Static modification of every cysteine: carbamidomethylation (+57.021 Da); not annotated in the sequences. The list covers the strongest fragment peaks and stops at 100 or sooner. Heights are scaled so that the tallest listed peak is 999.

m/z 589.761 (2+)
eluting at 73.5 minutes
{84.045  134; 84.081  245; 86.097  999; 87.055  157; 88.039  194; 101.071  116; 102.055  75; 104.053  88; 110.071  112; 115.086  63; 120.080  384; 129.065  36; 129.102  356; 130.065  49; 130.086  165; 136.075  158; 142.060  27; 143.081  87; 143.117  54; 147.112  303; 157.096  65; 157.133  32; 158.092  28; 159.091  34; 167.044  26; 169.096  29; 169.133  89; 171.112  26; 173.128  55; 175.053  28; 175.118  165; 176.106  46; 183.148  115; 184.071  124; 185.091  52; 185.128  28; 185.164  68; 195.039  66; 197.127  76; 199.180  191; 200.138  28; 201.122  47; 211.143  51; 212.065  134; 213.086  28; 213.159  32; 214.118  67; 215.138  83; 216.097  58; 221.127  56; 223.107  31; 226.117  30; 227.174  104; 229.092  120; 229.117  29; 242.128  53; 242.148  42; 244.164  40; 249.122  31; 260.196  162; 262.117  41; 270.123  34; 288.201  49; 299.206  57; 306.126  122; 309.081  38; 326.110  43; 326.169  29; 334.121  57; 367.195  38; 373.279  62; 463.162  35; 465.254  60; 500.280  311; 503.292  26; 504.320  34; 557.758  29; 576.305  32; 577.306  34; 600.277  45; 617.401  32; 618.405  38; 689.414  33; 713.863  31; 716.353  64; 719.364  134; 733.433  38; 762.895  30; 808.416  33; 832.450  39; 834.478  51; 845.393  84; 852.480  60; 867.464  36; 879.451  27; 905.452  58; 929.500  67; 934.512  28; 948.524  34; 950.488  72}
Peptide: M(ox)WETDPLDR
Posterior probability: 98%
Other possibilities: none
Molecular formula: C50H75N13O18S; Explained intensity: 30%; Bonds covered: 4 of 8; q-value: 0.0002; From protein: Scinderin like b (scinlb, A0A671XT38); Measured neutral mass: 1177.507 Da; Residues the ladder does not order: M1-W2, T4-D5, P6-D8
Fragment assignments: {"imm. E-H2O": 84.045, "imm. L/I": 86.097, "imm. D": 88.039, "imm. E": 102.055, "imm. M": 104.053, "y1-NH3+": 158.092, "imm. W": 159.091, "y1+": 175.118, "y4-NH3++": 242.128, "b2-CH4SO+": 270.123, "a2+": 306.126, "internal DPL": 326.169, "b2+": 334.121, "b3+": 463.162, "y4+": 500.280, "precursor-CH4SO++": 557.758, "y6+": 716.353, "y7+": 845.393}

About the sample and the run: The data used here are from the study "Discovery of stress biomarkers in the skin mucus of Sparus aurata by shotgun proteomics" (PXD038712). The material is from Sparus aurata. The sample: material: skin mucus; treatment: hypoxia. The enzyme used for digestion was trypsin. MS used: Q Exactive.